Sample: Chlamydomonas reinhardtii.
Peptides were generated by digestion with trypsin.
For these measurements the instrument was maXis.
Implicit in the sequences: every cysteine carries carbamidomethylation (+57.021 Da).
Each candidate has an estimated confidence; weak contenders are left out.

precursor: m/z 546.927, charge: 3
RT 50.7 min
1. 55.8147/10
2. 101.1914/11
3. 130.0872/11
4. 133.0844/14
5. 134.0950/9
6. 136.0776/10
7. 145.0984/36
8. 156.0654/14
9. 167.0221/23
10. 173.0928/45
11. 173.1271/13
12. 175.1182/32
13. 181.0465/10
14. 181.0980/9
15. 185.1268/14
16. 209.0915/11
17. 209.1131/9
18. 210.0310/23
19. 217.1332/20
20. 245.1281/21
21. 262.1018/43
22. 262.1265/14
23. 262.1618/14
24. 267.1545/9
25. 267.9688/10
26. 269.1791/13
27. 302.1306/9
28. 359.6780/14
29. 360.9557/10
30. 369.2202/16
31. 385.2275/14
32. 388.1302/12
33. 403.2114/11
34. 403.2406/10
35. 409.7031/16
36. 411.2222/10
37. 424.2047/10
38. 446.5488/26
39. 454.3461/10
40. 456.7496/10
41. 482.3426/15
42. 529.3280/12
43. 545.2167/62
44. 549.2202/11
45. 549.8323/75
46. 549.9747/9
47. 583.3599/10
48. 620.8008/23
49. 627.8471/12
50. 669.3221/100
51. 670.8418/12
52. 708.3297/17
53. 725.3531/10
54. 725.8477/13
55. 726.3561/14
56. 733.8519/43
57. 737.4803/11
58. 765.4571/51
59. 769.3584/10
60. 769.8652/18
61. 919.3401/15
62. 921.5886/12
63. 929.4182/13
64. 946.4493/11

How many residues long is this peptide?
Residues: 13.

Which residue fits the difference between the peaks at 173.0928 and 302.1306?
Gap 129.0378: glutamate (E), residue mass 129.0426.

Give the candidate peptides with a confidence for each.
1. TAEPFFVEEERER 99%

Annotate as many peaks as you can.
| m/z | ion |
|---|---|
| 145.10 | a2 |
| 173.09 | b2 |
| 175.12 | y1 |
| 302.13 | b3 |
| 359.68 | y5^2+ |
| 424.20 | y6^2+ |
| 620.80 | y9^2+ |
| 669.32 | y10^2+ |
| 733.85 | y11^2+ |
| 769.36 | y12^2+ |
| 769.87 | y12^2+ isotope |
| 929.42 | y7-NH3 |
| 946.45 | y7 |

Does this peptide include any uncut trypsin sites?
The peptide has 1, after R11.